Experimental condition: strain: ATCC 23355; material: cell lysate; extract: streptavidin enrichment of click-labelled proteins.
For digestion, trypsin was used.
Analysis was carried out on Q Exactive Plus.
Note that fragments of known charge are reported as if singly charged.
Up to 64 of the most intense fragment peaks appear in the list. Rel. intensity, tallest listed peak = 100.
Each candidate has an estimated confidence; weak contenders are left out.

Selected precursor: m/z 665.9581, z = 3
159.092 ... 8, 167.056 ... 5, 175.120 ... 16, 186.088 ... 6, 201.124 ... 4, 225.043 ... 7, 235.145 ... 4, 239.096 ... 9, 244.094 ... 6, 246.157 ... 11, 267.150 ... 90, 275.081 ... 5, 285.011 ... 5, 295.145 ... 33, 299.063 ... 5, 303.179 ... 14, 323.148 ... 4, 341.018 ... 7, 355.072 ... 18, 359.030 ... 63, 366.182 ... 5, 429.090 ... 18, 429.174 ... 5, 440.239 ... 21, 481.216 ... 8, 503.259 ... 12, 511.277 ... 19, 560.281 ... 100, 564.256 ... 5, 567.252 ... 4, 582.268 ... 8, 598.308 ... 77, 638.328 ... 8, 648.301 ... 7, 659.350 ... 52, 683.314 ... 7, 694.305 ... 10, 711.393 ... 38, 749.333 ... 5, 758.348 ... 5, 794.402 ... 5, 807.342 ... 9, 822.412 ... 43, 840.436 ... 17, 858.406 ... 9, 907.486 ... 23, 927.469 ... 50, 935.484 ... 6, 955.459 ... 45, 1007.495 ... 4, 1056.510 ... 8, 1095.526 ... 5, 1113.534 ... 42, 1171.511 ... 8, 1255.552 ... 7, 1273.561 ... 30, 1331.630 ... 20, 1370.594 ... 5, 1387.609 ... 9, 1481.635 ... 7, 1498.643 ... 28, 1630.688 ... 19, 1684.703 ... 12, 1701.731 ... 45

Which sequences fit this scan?
FFADQNC(cam)GESEISAHQR
Estimated probability: 99%

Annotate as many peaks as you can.
267.150 a2
598.308 y5
927.469 y8
1701.731 y15
1113.534 y10
711.393 y6
295.145 b2
1273.561 y11
1498.643 y13-NH3
440.239 y3
511.277 y4
1630.688 y14
840.436 y7
175.120 y1
303.179 y2
1684.703 y15-NH3
694.305 y12++
1387.609 y12
807.342 y14-NH3++
1056.510 y9
1255.552 y11-H2O
244.094 int DQ
1095.526 y10-H2O
429.174 int ADQN
749.333 y13-H2O++
366.182 b3
275.081 int NC(cam)
201.124 int IS

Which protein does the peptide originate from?
Nitrate reductase molybdenum cofactor assembly chaperone NarJ (narJ, A0A156ZCQ7), residues 201 to 217.

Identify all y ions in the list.
y1, y2, y3, y4, y5, y6, y7, y8, y9, y10, y11, y12, y14 and y15.